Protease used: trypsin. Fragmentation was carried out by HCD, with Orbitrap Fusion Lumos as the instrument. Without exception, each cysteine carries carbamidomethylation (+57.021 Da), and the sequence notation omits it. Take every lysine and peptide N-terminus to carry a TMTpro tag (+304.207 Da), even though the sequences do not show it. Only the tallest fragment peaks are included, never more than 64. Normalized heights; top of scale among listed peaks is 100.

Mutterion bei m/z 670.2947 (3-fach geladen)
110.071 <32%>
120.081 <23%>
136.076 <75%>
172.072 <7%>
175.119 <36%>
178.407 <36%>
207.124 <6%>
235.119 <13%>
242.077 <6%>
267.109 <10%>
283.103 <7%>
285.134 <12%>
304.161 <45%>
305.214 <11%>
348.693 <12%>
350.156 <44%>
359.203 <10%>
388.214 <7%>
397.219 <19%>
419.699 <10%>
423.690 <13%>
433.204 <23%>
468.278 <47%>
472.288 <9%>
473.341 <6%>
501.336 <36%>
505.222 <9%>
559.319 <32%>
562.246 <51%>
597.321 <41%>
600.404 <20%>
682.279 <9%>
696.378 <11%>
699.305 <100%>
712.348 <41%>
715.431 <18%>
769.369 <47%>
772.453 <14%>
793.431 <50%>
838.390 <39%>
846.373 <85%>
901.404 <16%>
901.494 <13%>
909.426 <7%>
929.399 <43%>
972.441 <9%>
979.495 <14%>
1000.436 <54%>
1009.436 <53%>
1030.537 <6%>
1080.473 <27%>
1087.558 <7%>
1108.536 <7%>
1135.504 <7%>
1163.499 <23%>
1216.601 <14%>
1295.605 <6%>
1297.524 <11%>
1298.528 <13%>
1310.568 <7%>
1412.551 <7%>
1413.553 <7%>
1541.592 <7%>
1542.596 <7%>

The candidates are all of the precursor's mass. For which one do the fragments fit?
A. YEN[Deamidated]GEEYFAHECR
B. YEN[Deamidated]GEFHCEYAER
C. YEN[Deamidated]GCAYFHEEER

C (YEN[Deamidated]GCAYFHEEER). b and y ion matches: 8 for A, 9 for B and 22 for C.

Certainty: 99%
Labelled peaks: 699.305 [y(5)], 846.373 [y(6)], 136.076 [Imm-Y], 1000.436 [b(6)], 1009.436 [y(7)], 562.246 [y(4)], 769.369 [b(4)], 468.278 [b(1)], 304.161 [y(2)], 350.156 [y(5)++], 929.399 [b(5)], 597.321 [b(2)], 712.348 [b(3)], 175.119 [y(1)], 110.071 [Imm-H], 1080.473 [y(8)], 433.204 [y(3)], 1163.499 [b(7)], 120.081 [Imm-F], 901.404 [a(5)], 1298.528 [y(10) M+1], 423.690 [y(6)++], 285.134 [FH internal], 1297.524 [y(10)], 305.214 [intact tag], 267.109 [HE internal], 682.279 [y(5)-NH3], 972.441 [a(6)], 505.222 [y(7)++], 1135.504 [a(7)], 1413.553 [y(11) M+1], 1412.551 [y(11)], 1542.596 [y(12) M+1], 1541.592 [y(12)], 1310.568 [b(8)]